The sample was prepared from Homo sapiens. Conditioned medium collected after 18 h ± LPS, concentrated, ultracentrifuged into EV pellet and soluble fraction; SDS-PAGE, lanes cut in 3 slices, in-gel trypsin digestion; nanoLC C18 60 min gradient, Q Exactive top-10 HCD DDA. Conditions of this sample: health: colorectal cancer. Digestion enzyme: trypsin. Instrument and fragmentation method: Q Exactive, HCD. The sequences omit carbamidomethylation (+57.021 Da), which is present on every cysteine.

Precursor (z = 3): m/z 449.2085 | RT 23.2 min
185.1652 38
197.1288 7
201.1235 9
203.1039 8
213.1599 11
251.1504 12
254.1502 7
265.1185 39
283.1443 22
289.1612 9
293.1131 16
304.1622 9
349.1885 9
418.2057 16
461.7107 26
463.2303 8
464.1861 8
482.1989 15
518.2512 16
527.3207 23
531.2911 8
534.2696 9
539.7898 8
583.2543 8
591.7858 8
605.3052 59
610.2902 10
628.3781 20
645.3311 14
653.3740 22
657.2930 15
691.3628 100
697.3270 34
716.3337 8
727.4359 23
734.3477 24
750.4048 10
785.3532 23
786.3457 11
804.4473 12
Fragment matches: 304.1622 [y2 +ER]; 418.2057 [y3 +N]; 251.1504 [b2 +IH]
Proposed peptide: IHFGDDKDNER, 0.65